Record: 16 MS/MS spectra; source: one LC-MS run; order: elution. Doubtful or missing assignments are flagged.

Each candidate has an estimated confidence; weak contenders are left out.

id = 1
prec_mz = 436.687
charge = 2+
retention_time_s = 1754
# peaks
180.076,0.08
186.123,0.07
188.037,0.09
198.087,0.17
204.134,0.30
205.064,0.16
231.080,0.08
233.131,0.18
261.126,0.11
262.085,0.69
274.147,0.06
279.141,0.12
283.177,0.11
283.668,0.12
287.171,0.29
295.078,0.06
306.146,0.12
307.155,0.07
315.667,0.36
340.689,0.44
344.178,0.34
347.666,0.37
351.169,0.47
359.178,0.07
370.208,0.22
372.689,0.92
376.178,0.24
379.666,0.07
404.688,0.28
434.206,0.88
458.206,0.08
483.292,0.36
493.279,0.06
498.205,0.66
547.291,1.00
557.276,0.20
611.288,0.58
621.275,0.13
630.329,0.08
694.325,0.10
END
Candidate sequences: {"GGM(+15.99)IM(+31.99)MGK": "low", "GGM(+15.99)IMM(+31.99)GK": "low"}
These differ only in where the modification sits.
Labelled peaks, taking the likeliest candidate:
- 186.123: y2-H2O
- 198.087: b3-CH4SO
- 204.134: y2
- 262.085: b3
- 306.146: y5 2+
- 347.666: y6-CH4SO 2+
- 379.666: y6 2+
- 404.688: parent-CH4SO 2+
- 498.205: y4
- 611.288: y5
- 694.325: y6-CH4SO

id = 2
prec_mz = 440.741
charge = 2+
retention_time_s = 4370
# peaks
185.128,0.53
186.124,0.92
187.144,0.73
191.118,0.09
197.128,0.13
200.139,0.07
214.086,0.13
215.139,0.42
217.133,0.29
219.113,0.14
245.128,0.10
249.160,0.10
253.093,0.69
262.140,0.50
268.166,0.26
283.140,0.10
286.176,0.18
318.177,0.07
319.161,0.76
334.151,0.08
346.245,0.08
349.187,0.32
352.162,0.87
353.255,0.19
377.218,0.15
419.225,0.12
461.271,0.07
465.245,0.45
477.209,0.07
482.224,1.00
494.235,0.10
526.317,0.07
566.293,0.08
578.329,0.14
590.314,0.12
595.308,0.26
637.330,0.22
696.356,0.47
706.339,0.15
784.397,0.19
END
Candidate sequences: {"ALTLYGKD": "very high"}
Labelled peaks:
- 185.128: b2
- 262.140: y2
- 268.166: b3-H2O
- 286.176: b3
- 319.161: y3
- 349.187: internal YGK
- 482.224: y4
- 595.308: y5
- 696.356: y6

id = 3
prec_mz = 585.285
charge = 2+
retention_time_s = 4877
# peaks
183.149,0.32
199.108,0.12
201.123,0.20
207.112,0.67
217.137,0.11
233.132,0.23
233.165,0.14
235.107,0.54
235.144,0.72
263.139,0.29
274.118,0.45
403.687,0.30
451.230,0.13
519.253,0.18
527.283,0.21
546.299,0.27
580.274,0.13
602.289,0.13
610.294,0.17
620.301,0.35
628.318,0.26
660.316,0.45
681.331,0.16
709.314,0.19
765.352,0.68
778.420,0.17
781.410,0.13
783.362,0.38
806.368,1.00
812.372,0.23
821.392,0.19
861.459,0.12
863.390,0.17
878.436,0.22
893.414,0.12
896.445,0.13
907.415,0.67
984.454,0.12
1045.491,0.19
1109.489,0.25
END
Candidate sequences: {"GS(-18.01)FLYTASGER": "very low", "GSFLYT(-18.01)ASGER": "very low"}
These differ only in where the modification sits.
Labelled peaks, taking the likeliest candidate:
- 274.118: b3
- 519.253: y5
- 602.289: y6-H2O
- 620.301: y6
- 765.352: y7-H2O
- 783.362: y7
- 878.436: y8-H2O
- 896.445: y8

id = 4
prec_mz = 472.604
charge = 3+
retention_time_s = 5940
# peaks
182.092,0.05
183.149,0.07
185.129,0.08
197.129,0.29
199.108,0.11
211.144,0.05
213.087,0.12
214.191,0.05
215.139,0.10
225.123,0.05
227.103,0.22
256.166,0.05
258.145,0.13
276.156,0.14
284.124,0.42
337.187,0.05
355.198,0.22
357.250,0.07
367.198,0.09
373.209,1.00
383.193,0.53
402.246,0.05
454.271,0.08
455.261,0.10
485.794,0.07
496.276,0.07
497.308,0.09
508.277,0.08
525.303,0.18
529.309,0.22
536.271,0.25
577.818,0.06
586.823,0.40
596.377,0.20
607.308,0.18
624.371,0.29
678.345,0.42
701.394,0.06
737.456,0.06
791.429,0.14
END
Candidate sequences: {"KIPDAVIAAYPEK at M+1": "very high"}
Labelled peaks:
- 183.149: internal IP-CO
- 185.129: internal IA
- 199.108: internal PE-CO
- 211.144: internal IP
- 213.087: internal PD
- 214.191: a2
- 227.103: internal PE
- 256.166: internal IAA
- 258.145: y2-H2O
- 276.156: y2
- 284.124: internal PDA
- 355.198: y3-H2O
- 373.209: y3
- 383.193: internal PDAV
- 496.276: internal PDAVI
- 497.308: a5
- 508.277: b5-NH3
- 525.303: b5
- 536.271: y4
- 596.377: a6
- 607.308: y5
- 624.371: b6
- 678.345: y6
- 737.456: b7
- 791.429: y7

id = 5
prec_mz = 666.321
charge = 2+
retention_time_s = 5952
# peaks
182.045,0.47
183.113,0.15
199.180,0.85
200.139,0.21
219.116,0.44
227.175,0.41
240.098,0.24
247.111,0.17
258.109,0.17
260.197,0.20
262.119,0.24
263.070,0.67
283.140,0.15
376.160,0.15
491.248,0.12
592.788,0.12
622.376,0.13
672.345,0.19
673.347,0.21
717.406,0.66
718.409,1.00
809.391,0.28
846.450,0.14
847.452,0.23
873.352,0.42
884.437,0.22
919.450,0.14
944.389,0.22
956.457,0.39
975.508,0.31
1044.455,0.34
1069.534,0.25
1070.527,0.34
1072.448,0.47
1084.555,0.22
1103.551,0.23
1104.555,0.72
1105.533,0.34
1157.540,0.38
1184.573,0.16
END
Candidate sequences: {"FNNFNVDAQLK with a sodium ion in place of a proton (+21.982 Da); the site is not settled": "high"}
Labelled peaks:
- 260.197: y2
- 262.119: b2
- 376.160: b3
- 592.788: y10 2+
- 873.352: b7
- 944.389: b8
- 1044.455: a9
- 1070.527: y9
- 1072.448: b9
- 1184.573: y10

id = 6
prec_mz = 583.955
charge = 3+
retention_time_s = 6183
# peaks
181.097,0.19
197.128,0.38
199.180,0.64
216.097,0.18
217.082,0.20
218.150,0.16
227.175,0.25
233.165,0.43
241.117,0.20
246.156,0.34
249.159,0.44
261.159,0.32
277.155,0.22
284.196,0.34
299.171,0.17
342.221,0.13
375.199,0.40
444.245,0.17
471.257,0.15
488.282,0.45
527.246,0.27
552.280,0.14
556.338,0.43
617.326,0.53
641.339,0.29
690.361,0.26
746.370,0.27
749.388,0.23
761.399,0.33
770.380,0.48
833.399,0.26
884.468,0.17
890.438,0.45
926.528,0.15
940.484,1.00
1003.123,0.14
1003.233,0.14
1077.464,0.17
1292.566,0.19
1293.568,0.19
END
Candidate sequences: {"LFPVSQDESEEIEAR at M+1": "high"}
Labelled peaks:
- 233.165: a2
- 246.156: y2
- 261.159: b2
- 375.199: y3
- 471.257: y4-NH3
- 488.282: y4
- 527.246: internal PVSQD
- 617.326: y5
- 746.370: y6
- 833.399: y7
- 1077.464: y9
- 1292.566: y11
- 1293.568: y11 isotope

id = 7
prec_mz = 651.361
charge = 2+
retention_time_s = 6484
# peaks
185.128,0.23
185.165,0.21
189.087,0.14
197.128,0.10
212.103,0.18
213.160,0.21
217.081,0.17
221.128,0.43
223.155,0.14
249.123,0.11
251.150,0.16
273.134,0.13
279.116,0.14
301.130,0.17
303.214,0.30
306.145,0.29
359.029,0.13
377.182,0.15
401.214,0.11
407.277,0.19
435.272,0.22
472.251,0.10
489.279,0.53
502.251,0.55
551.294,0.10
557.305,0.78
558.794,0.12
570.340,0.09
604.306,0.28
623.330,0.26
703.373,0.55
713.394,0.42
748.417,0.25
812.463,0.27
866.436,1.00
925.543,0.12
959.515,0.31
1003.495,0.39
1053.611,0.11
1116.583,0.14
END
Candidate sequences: {"TFGALVGVPAGNAK": "high"}
Labelled peaks:
- 221.128: a2
- 249.123: b2
- 306.145: b3
- 377.182: b4
- 472.251: b5-H2O
- 557.305: y6
- 713.394: y8
- 812.463: y9
- 925.543: y10
- 1053.611: y12

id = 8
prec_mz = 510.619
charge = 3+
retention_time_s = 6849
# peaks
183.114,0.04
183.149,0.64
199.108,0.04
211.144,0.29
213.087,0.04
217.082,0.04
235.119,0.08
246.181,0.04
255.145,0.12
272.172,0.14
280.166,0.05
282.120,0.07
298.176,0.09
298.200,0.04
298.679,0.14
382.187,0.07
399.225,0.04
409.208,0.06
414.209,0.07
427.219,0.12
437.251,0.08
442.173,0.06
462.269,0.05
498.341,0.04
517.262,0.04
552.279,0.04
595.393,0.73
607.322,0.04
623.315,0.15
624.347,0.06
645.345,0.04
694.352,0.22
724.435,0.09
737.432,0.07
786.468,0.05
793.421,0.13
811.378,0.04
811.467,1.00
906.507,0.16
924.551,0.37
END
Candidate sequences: {"NGKNPILVAADVYR": "very high"}
Labelled peaks:
- 272.172: a3
- 414.209: b4
- 437.251: y3
- 552.279: y4
- 607.322: b6-NH3
- 623.315: y5
- 624.347: b6
- 694.352: y6
- 737.432: b7
- 793.421: y7
- 906.507: y8

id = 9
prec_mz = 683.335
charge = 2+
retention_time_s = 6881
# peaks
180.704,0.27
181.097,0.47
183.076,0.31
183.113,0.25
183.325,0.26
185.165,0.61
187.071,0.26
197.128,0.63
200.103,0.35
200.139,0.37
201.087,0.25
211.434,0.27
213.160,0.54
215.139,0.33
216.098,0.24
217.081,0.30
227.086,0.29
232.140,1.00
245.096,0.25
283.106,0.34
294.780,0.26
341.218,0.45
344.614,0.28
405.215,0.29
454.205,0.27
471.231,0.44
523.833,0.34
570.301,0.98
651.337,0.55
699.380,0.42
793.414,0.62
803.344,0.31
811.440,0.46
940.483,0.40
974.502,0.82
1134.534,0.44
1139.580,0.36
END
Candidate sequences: {"M(+15.99)PFYQIVAAD(-18.01)GR": "high"}
Labelled peaks:
- 181.097: b2-CH4SO
- 227.086: b2-H2O
- 232.140: y2
- 245.096: b2
- 341.218: internal QIV
- 405.215: internal YQI
- 454.205: y5-NH3
- 471.231: y5
- 570.301: y6
- 651.337: parent-CH4SO 2+
- 811.440: y8
- 974.502: y9
- 1134.534: b10

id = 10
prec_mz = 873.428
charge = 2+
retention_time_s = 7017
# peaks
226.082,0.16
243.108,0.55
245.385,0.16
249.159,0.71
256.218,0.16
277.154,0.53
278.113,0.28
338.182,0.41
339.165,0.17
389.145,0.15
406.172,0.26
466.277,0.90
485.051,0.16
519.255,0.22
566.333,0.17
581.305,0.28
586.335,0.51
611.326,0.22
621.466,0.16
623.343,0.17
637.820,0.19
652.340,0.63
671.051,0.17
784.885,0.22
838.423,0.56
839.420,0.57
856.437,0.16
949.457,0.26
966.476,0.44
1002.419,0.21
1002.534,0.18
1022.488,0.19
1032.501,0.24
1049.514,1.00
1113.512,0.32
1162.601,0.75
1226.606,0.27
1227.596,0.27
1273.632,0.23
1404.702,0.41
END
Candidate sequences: {"IYNQLM(+15.99)QWADKYR at M+1": "very high"}
Labelled peaks:
- 243.108: internal NQ
- 249.159: a2
- 277.154: b2
- 278.113: internal YN
- 338.182: y2
- 406.172: internal YNQ
- 466.277: y3
- 519.255: b4
- 581.305: y4
- 652.340: y5
- 838.423: y6
- 839.420: y6 isotope
- 949.457: y7-NH3
- 966.476: y7
- 1049.514: y8-CH4SO
- 1113.512: y8
- 1162.601: y9-CH4SO
- 1226.606: y9
- 1404.702: y11-CH4SO

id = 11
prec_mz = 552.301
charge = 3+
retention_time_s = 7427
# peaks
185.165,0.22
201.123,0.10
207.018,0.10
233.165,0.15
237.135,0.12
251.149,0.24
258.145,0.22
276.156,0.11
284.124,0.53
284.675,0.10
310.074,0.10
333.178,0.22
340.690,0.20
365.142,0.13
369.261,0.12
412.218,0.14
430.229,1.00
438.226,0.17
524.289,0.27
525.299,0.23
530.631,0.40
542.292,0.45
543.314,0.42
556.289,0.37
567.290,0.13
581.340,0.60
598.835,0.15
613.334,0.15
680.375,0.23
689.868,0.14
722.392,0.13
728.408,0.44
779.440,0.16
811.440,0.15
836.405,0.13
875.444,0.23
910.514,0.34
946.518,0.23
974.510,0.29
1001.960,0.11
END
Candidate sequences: {"LVRPDFM(+15.99)VHLPGEK at M+1": "very high"}
Labelled peaks:
- 185.165: a2
- 237.135: internal VH
- 251.149: internal HL
- 258.145: y2-H2O
- 276.156: y2
- 284.124: internal PGE
- 333.178: y3
- 340.690: y6 2+
- 369.261: b3
- 412.218: y4-H2O
- 430.229: y4
- 438.226: b7 2+
- 525.299: y5-H2O
- 530.631: parent-CH4SO 3+
- 543.314: y5
- 556.289: b9 2+
- 581.340: b5
- 680.375: y6
- 689.868: b12 2+
- 728.408: b6
- 779.440: y7
- 811.440: b7-CH4SO
- 875.444: b7
- 910.514: b8-CH4SO
- 946.518: a8
- 974.510: b8

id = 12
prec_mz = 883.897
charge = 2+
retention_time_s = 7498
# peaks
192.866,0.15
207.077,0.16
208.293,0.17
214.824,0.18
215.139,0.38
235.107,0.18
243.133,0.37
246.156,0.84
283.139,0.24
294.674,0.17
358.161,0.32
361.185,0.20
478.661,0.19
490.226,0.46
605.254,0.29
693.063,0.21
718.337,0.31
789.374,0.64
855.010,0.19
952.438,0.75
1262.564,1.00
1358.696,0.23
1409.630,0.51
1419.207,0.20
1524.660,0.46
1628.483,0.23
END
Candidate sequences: {"LEDFGN(-17.03)GVYALDEDAR": "moderate"}
Labelled peaks:
- 215.139: a2
- 235.107: internal YA
- 243.133: b2
- 246.156: y2
- 358.161: b3
- 361.185: y3
- 490.226: y4
- 605.254: y5
- 718.337: y6
- 789.374: y7
- 952.438: y8
- 1262.564: y12
- 1409.630: y13
- 1524.660: y14

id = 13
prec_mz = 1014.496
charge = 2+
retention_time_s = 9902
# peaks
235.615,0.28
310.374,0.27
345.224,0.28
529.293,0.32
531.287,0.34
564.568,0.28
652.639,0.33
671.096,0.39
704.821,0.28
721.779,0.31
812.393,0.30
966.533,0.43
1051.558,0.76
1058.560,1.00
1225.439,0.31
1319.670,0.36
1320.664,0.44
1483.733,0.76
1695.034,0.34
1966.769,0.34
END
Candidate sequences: {"FM(+15.99)LHYNFPPFSVGEIGR at M+1": "moderate", "FM(+15.99)LHYN(+0.98)FPPFSVGEIGR": "very low"}
The 1 Da shift has two readings: isotope or deamidation.
Labelled peaks, taking the likeliest candidate:
- 345.224: y3
- 531.287: y5
- 1058.560: y10
- 1319.670: y12
- 1320.664: y12 isotope

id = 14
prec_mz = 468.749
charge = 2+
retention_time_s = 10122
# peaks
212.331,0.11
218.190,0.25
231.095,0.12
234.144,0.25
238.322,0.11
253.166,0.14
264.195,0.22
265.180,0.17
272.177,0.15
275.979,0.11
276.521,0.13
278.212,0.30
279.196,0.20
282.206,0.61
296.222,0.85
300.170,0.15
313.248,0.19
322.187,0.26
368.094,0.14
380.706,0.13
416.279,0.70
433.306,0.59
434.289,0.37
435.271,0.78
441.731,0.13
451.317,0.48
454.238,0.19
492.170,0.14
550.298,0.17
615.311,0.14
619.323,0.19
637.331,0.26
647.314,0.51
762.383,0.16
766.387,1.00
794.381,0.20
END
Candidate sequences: {"GIFS(-18.01)DLFR": "moderate"}
Labelled peaks:
- 300.170: b3-H2O
- 322.187: y2
- 435.271: y3
- 550.298: y4
- 615.311: b6
- 619.323: y5
- 762.383: b7
- 766.387: y6

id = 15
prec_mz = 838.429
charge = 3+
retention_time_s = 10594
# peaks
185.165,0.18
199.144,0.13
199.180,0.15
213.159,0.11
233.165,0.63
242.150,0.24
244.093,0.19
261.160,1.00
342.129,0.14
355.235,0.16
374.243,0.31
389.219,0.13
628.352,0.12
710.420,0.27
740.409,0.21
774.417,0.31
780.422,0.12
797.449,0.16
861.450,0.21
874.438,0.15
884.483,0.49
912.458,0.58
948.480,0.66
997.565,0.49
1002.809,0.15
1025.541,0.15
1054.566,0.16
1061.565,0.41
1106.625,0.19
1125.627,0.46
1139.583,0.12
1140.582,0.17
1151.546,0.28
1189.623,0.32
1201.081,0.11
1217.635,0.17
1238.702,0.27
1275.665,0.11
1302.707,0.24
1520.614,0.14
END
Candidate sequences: {"VVWSRPDLTFTAN(+0.98)LGDAFLAYR": "moderate", "VVWSRPDLTFTANLGDAFLAYR at M+1": "very low"}
The 1 Da shift has two readings: isotope or deamidation.
Labelled peaks, taking the likeliest candidate:
- 199.144: b2
- 628.352: b5
- 740.409: y6
- 912.458: y8
- 1025.541: y9
- 1054.566: b9

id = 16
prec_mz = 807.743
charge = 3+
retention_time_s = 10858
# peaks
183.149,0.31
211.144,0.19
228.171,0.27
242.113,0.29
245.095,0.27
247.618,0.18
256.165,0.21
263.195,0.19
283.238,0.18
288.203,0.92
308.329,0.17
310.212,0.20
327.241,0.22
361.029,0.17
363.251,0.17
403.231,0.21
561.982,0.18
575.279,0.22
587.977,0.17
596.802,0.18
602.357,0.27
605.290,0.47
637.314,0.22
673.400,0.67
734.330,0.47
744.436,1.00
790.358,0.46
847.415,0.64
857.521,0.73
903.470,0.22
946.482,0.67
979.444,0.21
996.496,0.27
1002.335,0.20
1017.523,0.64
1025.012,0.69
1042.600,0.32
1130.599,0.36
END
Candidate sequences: {"GTTLGADNGIGVAAALAVLESDDLR with a sodium ion in place of a proton (+21.982 Da) (unlocalised)": "low"}
Labelled peaks:
- 242.113: b3-H2O
- 256.165: internal AAL
- 288.203: y2
- 403.231: y3
- 605.290: y5
- 734.330: y6
- 847.415: y7
- 946.482: y8
- 979.444: b11
- 996.496: y20 2+
- 1017.523: y9
- 1025.012: y21 2+
- 1130.599: y10

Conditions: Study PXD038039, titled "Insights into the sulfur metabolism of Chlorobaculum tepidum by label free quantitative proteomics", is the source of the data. Source organism: Chlorobaculum tepidum TLS. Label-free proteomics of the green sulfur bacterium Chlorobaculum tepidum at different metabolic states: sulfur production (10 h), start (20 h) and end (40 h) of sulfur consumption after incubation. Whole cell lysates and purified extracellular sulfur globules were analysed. The sample: material: whole cell lysate; time: 40 hours post incubation. The protease here was trypsin. Note that fragmentation was by HCD.